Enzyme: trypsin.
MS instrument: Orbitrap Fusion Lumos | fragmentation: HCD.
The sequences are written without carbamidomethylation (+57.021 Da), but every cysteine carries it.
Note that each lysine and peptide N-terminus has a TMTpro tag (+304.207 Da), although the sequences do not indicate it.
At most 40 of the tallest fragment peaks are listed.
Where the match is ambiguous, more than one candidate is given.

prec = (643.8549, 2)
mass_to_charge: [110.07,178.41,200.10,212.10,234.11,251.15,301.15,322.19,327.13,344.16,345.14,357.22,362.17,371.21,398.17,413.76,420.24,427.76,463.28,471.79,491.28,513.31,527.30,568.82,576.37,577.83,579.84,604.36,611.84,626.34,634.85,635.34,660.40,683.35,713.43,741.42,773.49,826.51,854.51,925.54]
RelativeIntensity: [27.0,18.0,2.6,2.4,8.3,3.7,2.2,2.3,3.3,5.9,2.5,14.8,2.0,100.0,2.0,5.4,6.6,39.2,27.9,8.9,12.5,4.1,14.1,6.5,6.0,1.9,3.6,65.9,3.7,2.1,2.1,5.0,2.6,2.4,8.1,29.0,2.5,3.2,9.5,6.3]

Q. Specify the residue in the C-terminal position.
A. Asparagine [N].

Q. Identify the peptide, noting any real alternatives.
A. DALHLAQTN [0.99]

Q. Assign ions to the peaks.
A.
mz,ion
110.07,immonium H
200.10,internal-AQ
234.11,y2
251.15,internal-LH
301.15,internal-AQT
322.19,internal-ALH
344.16,y3-H2O
345.14,y3-NH3
362.17,y3
371.21,b4++
420.24,b1
427.76,b5++
463.28,b6++
491.28,b2
527.30,b7++
568.82,b8-H2O++
576.37,a3
577.83,b8++
604.36,b3
634.85,p-H2O++
635.34,p-NH3++
683.35,y6
713.43,a4
741.42,b4
826.51,a5
854.51,b5
925.54,b6

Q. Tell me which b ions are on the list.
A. b1, b2, b3, b4, b5, b6, b7 and b8.

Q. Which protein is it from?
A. Deoxyribonuclease TATDN1 (TATDN1, Q6P1N9), residues 59 to 67.

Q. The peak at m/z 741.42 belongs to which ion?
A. The ion b4 accounts for m/z 741.42: the first 4 residues (DALH), charge 1+.

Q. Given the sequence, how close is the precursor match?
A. Expected m/z 643.8548; deviation +0.1 ppm.